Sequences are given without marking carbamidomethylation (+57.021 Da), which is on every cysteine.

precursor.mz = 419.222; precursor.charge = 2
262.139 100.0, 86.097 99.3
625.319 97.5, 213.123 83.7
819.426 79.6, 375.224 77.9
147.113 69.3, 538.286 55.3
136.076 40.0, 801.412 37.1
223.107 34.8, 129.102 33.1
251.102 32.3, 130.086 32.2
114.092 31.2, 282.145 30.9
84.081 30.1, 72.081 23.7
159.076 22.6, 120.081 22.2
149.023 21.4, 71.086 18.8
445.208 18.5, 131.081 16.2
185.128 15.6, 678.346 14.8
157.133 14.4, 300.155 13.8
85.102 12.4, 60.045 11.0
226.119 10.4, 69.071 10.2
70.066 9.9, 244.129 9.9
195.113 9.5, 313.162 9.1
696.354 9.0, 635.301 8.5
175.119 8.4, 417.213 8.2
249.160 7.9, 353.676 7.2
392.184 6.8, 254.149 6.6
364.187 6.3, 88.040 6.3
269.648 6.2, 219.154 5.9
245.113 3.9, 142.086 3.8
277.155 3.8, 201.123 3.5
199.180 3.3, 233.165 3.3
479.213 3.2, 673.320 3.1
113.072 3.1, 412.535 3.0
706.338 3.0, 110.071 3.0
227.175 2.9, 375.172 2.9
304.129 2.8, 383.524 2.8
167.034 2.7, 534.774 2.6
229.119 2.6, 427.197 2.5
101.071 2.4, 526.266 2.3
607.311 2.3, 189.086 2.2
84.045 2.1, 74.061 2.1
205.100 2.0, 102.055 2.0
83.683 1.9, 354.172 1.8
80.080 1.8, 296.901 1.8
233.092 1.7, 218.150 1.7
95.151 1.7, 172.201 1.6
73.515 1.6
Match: (+27.99)-LASYLDK
Estimated confidence: high, 90%
Alternatives: none
Calculated mass: 836.4280 Da; Explained intensity: 74%; Backbone bonds with an ion: 6 of 6; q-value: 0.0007; Precursor neutral mass: 836.429 Da; Residues the ladder does not order: none
Peak labels: 147.113 (y(1)), 262.139 (y(2)), 375.224 (y(3)), 538.286 (y(4)), 269.648 (y(4)²⁺), 625.319 (y(5)), 313.162 (y(5)²⁺), 696.354 (y(6)), 142.086 (b(1)), 213.123 (b(2)), 300.155 (b(3)), 129.102 (y(1)-H2O), 130.086 (y(1)-NH3), 244.129 (y(2)-H2O), 245.113 (y(2)-NH3), 607.311 (y(5)-H2O), 678.346 (y(6)-H2O), 195.113 (b(2)-H2O), 282.145 (b(3)-H2O), 445.208 (b(4)-H2O), 673.320 (b(6)-H2O), 114.092 (a(1)), 185.128 (a(2)), 131.081 (internal AS-CO), 159.076 (internal AS), 201.123 (internal LD-CO), 223.107 (internal SY-CO), 229.119 (internal LD), 233.092 (internal SY-H2O), 249.160 (internal YL-CO), 251.102 (internal SY), 277.155 (internal YL), 364.187 (internal SYL), 392.184 (internal YLD), 479.213 (internal SYLD), 60.045 (imm. S), 84.081 (imm. K-NH3), 86.097 (imm. L/I), 88.040 (imm. D), 136.076 (imm. Y)

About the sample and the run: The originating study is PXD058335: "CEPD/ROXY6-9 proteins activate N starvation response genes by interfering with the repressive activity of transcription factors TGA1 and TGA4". Sample source (organism): Arabidopsis thaliana. Experimental condition: strain: Col-0; material: root; treatment: biotin 150 µM, 1 h; extract: streptavidin pull-down of biotinylated proteins. The protein sample was treated with trypsin for digestion. Mass spectrometer used: Q Exactive HF. Peaks come from MaxQuant's processed lists, in which most multiply charged fragments are given as 1+.